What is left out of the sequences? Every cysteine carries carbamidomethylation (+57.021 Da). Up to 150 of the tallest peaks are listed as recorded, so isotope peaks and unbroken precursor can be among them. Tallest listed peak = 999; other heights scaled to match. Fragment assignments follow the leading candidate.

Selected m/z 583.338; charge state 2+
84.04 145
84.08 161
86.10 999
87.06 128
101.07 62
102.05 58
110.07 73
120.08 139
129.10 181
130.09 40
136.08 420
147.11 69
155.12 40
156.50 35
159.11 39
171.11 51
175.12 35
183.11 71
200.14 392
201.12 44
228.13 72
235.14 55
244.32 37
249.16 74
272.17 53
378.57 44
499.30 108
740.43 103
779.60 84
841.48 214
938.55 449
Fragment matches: 86.10 immonium L/I | 200.14 a2 | 841.48 y7 | 84.04 immonium Q-NH3 | 87.06 a1 | 499.30 y4 | 740.43 y6 | 228.13 b2 | 101.07 immonium Q | 272.17 y2 | 175.12 y1
Candidate: NIPTQILNPR - near certain
Modifications: none | Calculated monoisotopic mass: 1164.6615 Da | Matched intensity: 52% | Bonds covered: 6 of 9 | Neutral mass: 1164.661 Da | Stretches of unproven order: N1-I2, Q5-I6, L7-N8

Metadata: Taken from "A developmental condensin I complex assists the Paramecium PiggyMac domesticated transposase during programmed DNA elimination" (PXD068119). Source organism: Paramecium tetraurelia. The peptides come from proteins digested with trypsin. The instrument was timsTOF Pro 2.